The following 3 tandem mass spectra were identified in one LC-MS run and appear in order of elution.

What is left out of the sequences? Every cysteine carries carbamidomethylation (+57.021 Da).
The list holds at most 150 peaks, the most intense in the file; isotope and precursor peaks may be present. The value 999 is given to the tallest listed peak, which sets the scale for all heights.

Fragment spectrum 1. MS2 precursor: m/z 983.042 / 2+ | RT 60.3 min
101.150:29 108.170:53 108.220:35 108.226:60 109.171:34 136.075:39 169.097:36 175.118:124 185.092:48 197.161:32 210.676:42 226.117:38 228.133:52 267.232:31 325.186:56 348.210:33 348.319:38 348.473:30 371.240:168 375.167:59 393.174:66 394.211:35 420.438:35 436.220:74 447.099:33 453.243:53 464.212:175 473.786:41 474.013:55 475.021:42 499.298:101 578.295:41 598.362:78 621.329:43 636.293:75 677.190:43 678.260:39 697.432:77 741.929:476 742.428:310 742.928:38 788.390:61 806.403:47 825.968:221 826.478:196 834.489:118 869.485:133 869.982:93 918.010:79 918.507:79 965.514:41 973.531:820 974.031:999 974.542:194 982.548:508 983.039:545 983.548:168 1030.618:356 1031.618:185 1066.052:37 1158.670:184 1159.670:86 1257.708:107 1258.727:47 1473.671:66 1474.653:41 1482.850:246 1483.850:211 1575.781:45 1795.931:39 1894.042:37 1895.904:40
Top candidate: EPSPAPQVQPVHVVQPVR isolated at M+1
Assignment confidence: 0.99
Other candidates: n/a
Monoisotopic mass: 1963.0639 Da
Peak assignments:
precursor-18^2 13C	974.031
precursor-18^2	973.531
y13^2	741.929
y9	1030.618
y13^2 13C	742.428
y13	1482.850
y15^2	825.968
y13 13C	1483.850
precursor-18^2 13C2	974.542
y9 13C	1031.618
y10	1158.670
b5-18	464.212
y3	371.240
y16^2	869.485
y1	175.118
y7	834.489
y4	499.298
y16^2 13C	869.982
y10 13C	1159.670
y17^2 13C	918.507
y17^2	918.010
y5	598.362
y6	697.432
b4-18	393.174
b8-18	788.390
int(PQV)	325.186
int(PQVQ)	453.243
int(QV)	228.133
int(PS)	185.092
b8	806.403
int(PAPQVQ)	621.329
int(PSPAPQ)	578.295
int(PQ)	226.117
y13^2 13C2	742.928
int(PA)	169.097

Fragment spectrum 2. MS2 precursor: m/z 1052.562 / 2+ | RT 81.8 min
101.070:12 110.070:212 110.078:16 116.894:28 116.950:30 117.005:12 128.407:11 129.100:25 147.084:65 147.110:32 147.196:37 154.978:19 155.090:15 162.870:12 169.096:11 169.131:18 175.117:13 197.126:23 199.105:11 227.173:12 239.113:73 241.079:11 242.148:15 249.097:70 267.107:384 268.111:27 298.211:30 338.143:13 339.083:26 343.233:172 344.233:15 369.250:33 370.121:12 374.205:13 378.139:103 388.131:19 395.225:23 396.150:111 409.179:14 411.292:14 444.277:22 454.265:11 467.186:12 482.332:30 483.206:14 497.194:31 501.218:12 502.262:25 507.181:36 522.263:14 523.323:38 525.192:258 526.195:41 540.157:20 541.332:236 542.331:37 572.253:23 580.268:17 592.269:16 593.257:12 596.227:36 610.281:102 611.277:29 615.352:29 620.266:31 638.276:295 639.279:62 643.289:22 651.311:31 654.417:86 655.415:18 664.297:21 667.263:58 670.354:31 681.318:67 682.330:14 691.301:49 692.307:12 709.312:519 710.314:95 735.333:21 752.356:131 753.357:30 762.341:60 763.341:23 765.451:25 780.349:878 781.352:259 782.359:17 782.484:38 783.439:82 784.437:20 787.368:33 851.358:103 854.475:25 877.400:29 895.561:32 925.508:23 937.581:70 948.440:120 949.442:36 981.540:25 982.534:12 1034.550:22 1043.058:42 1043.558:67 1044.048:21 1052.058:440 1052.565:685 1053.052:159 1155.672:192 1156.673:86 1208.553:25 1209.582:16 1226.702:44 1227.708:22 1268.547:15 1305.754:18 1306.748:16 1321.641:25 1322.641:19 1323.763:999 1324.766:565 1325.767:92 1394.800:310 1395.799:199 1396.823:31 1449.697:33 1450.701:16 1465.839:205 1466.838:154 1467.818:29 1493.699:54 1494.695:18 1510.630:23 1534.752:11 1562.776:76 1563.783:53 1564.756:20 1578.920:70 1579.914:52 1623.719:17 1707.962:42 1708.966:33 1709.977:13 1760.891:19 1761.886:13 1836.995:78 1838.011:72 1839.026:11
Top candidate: HEEELAAPAPYIQLPTPVK isolated at M+1
Assignment confidence: 0.99
Other candidates: n/a
Monoisotopic mass: 2102.1048 Da
Peak assignments:
y12	1323.763
b7	780.349
precursor^2 13C	1052.565
y12 13C	1324.766
b6	709.312
precursor^2	1052.058
b2	267.107
y13	1394.800
b5	638.276
b7 13C	781.352
b4	525.192
y5	541.332
H immonium	110.070
y14	1465.839
y13 13C	1395.799
y10	1155.672
y3	343.233
y14 13C	1466.838
a7	752.356
b9	948.440
b3	396.150
b3-18	378.139
a5	610.281
b6 13C	710.314
y12 13C2	1325.767
y10 13C	1156.673
y6	654.417
y17	1836.995
b14	1562.776
a2	239.113
y17 13C	1838.011
b2-18	249.097
y15	1578.920
precursor-18^2 13C	1043.558
a6	681.318
b5 13C	639.279
b7-18	762.341
b14 13C	1563.783
y15 13C	1579.914
b6-18	691.301
y11	1226.702
y16	1707.962
precursor-18^2	1043.058
b4 13C	526.195
y5-18	523.323
y5 13C	542.331
b4-18	507.181
b9 13C	949.442
y16 13C	1708.966
b13	1449.697
y1	147.110
y8	895.561
b5-18	620.266
a4	497.194
int(PAPYIQ)	670.354
a7 13C	753.357
int(PYIQL)	615.352
b8	877.400
b2 13C	268.111
y1-18	129.100
b12	1321.641
y7-17	765.451
int(PYIQ)	502.262
b11	1208.553
int(PTPV)	395.225
b7-18 13C	763.341
int(PV)	197.126
y11 13C	1227.708
y4	444.277
int(EEE)	388.131
b12 13C	1322.641
b16	1760.891
int(PV-28)	169.131
y6 13C	655.415
y12-18	1305.754
b7 13C2	782.359
y12-18 13C	1306.748
b13 13C	1450.701
y3 13C	344.233
int(IQ)	242.148
b16 13C	1761.886
int(PYI)	374.205
y16 13C2	1709.977
int(EEEL)	501.218
b6-18 13C	692.307
int(EEE-18)	370.121
Q immonium	101.070
y17 13C2	1839.026
int(PT)	199.105
int(AP)	169.096

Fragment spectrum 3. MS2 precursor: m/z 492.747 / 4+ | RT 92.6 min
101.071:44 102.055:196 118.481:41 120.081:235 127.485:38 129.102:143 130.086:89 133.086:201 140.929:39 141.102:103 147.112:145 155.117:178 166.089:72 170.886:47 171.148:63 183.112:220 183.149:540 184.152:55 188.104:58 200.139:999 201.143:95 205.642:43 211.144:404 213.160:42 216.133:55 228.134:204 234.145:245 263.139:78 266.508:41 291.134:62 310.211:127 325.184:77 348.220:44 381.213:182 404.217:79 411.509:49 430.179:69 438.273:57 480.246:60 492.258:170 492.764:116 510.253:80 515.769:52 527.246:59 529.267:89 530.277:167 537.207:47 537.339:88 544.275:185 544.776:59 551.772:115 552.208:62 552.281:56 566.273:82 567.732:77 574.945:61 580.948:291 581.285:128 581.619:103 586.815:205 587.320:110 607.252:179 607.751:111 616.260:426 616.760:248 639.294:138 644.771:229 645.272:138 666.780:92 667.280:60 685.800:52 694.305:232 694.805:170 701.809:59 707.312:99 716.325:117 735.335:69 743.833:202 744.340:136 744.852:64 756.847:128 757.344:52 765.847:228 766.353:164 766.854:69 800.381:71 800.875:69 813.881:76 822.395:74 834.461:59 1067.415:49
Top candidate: NLPIVVTPSQLEEEFSK with a calcium ion in place of two protons (+37.947 Da); the site is not settled
Assignment confidence: 0.90
Other candidates: n/a
Peak assignments:
a2	200.139
int(LP-28)	183.149
y10^2	616.260
int(LP)	211.144
y10^2 13C	616.760
y2	234.145
F immonium	120.081
y13^2	765.847
b2	228.134
E immonium	102.055
y3	381.213
y10-18^2	607.252
y13^2 13C	766.353
y1	147.112
y1-18	129.102
y5	639.294
y13-18^2	756.847
int(PIV)	310.211
y12^2	716.325
y10-18^2 13C	607.751
y12-18^2	707.312
a2 13C	201.143
y11^2	666.780
y1-17	130.086
b5	537.339
y4	510.253
y9^2	567.732
b3	325.184
y14-17^2	813.881
y14^2	822.395
y13^2 13C2	766.854
y11^2 13C	667.280
b4	438.273
int(LP-28) 13C	184.152
y2-18	216.133
y13-18^2 13C	757.344
Q immonium	101.071
int(IV)	213.160

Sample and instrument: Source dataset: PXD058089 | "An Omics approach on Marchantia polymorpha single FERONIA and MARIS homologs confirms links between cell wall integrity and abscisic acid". The sample under study is from Marchantia polymorpha. Sample details: run type: fraction series; material: thallus with rhizoids; pooled conditions: Tak-1, Tak-2, Mpfer-1, Mpmri-1; extract: strong cation exchange fractionation; fraction: SCX fraction 6. Protein cleavage by trypsin. Fragmentation: HCD; instrument: Q Exactive Plus.